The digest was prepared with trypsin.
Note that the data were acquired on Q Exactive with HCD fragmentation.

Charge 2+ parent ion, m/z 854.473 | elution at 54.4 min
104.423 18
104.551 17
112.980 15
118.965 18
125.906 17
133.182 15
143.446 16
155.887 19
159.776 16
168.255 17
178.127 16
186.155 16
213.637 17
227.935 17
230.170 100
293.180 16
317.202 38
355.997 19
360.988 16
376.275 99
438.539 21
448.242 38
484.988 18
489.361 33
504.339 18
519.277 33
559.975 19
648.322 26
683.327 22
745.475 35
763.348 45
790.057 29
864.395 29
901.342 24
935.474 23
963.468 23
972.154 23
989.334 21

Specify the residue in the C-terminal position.
Lysine, K.

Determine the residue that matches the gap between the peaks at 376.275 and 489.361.
The separation is 113.086, consistent with leucine or isoleucine (L/I) at residue mass 113.084.

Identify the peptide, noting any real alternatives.
[TMT6plex]-SMAEDTVNAAIK[TMT6plex]
ID confidence: almost certain

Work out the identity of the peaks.
376.275 → y1
489.361 → y2
745.475 → y5
317.202 → b1
448.242 → b2
519.277 → b3
648.322 → b4
763.348 → b5
864.395 → b6
963.468 → b7
935.474 → a7
230.170 → cleaved tag